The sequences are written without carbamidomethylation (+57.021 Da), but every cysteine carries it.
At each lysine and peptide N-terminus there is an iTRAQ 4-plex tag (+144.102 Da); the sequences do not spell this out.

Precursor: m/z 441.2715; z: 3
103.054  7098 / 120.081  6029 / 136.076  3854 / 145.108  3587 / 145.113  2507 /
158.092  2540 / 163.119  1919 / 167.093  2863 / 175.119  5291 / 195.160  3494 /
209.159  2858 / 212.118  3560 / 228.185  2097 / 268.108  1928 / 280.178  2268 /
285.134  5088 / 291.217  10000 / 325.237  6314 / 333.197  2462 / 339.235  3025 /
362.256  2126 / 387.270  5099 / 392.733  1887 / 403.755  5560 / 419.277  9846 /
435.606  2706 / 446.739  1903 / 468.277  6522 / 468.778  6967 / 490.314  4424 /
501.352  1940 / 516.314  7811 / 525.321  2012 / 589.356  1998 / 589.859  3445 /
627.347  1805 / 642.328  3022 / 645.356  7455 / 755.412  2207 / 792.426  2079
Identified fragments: 175.119 y1 +R, 387.270 y3 +LV, 516.314 y4 +E, 645.356 y5 +E, 792.426 y6 +F, 209.159 b1++ +K, 339.235 b3++ +LF, 403.755 b4++ +E, 468.277 b5++ +E, 158.092 y1-NH3, 627.347 y5-H2O, 120.081 F immonium, 468.778 b5++ iso1
Top candidate: KLFEELVR [99%]
PTMs: only the fixed ones; Intensity explained: 39%; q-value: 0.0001; From protein: Isoform M1 of Pyruvate kinase PKM (PKM, P14618-2); Location: 393-400; Protein's organism: Homo sapiens; Precursor neutral mass: 1320.793 Da; Stretches of unproven order: L6-V7

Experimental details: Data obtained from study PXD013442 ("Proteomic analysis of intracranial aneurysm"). The sample comes from Homo sapiens. Recorded for this sample: material: brain vessel tissue; groups in itraq mix: control and three intracranial aneurysm subgroups (pooled). Protease: trypsin. The fragmentation method was HCD, and the measurements were made on LTQ Orbitrap.